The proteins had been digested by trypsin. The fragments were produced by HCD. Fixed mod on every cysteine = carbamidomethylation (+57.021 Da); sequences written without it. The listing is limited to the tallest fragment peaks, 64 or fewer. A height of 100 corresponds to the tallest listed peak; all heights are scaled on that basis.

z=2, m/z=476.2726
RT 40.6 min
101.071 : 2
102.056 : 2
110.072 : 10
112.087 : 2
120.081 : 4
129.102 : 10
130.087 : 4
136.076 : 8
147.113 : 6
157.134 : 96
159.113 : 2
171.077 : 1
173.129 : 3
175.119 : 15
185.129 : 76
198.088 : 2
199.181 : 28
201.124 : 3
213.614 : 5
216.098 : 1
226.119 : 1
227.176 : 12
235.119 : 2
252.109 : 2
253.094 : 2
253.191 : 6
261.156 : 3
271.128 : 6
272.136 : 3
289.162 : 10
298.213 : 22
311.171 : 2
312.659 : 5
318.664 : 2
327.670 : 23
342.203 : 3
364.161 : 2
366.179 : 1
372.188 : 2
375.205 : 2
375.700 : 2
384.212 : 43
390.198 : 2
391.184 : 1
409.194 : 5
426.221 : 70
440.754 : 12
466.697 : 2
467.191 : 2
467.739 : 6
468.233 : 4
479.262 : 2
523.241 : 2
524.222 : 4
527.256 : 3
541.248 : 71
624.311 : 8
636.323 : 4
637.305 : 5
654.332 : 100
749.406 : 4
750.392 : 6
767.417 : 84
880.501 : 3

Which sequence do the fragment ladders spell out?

In neutral form, the 2+ precursor at m/z 476.2726 has a mass of 950.531 Da.

y ladder as read from the C-terminus, with water plus a proton (19.018) as the base:
y1 175.119: +156.101 = R
y2 289.162: +114.043 = N
y3 426.221: +137.059 = H
y4 541.248: +115.027 = D
y5 654.332: +113.084 = L/I
y6 767.417: +113.085 = L/I
y7 880.501: +113.084 = L/I
From the end of the y ladder to the whole peptide (MH+): 71.04 = A

The b-ion series, read from the N-terminus, with a start of 1.007 (one proton):
b2 185.129: +184.122 = a mass that would fit A + L/I
b3 298.213: +113.084 = L/I

ALLLDHNR, calculated mass 950.530 Da, is the peptide that was matched. The steps do not tell L from I, so the letters chosen there are not shown by the ladders.

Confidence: 99%
Explained peaks: {"654.332": "y5", "157.134": "a2", "767.417": "y6", "185.129": "b2", "541.248": "y4", "426.221": "y3", "384.212": "y6++", "199.181": "int LL-CO", "327.670": "y5++", "298.213": "b3", "175.119": "y1", "440.754": "y7++", "227.176": "int LL", "289.162": "y2", "110.072": "immonium H", "750.392": "y6-NH3", "271.128": "y4++", "637.305": "y5-NH3", "409.194": "y3-NH3", "524.222": "y4-NH3", "749.406": "y6-H2O", "636.323": "y5-H2O", "342.203": "int LLD", "880.501": "y7", "272.136": "y2-NH3", "375.205": "y6-H2O++", "253.094": "int DH", "523.241": "y4-H2O", "318.664": "y5-H2O++", "112.087": "immonium R-NH3", "252.109": "int HN", "479.262": "int LLDH", "375.700": "y6-NH3++", "366.179": "int LDH"}